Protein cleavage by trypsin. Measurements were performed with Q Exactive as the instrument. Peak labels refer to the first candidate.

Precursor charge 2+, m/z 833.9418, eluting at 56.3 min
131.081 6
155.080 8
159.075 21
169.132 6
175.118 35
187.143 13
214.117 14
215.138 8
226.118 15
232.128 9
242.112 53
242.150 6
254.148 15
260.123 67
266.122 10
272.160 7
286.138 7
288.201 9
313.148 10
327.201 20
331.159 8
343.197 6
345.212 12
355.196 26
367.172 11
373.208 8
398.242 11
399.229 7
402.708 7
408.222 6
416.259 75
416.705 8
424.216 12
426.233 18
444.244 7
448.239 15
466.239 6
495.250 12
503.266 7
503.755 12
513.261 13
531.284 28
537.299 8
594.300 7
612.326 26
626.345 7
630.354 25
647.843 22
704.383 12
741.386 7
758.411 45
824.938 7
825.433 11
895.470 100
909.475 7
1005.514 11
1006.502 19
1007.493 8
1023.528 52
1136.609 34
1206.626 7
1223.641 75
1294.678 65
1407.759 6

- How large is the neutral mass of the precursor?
  Subtract 1.00728 from the m/z and multiply the result by 2: 1665.869 Da.

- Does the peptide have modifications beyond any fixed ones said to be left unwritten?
  Modifications to report: none.

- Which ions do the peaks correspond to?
  y1+ +R = 175.118 | y2+ +L = 288.201 | y3+ +Q = 416.259 | y5+ +VD = 630.354 | y6+ +Q = 758.411 | y7+ +H = 895.470 | y7++ = 448.239 | y8+ +Q = 1023.528 | y10+ +SL = 1223.641 | y10++ = 612.326 | y11+ +A = 1294.678 | y11++ = 647.843 | y12+ +I = 1407.759 | y12++ = 704.383 | b2+ +TG = 159.075 | b3+ +T = 260.123 | b4+ +I = 373.208 | b5+ +A = 444.244 | b9+ = 909.475 | b11+ +QV = 1136.609 | y3-NH3+ = 399.229 | y6-NH3+ = 741.386 | y8-H2O+ = 1005.514 | y8-NH3+ = 1006.502 | y8-H2O++ = 503.266 | y8-NH3++ = 503.755 | y10-NH3+ = 1206.626 | b3-H2O+ = 242.112 | b4-H2O+ = 355.196 | b5-H2O+ = 426.233 | b6-H2O+ = 513.261 | b7-H2O+ = 626.345 | a2+ = 131.081 | a3+ = 232.128 | a4+ = 345.212 | p-H2O++ = 824.938 | p-NH3++ = 825.433 | TI-CO internal = 187.143 | TI internal = 215.138 | LQ internal = 242.150 | GTI-H2O internal = 254.148 | QH internal = 266.122 | GTI internal = 272.160 | GTIA internal = 343.197 | SLQH internal = 466.239

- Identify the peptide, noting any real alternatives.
  TGTIASLQHQVDQLR
P(correct): 0.99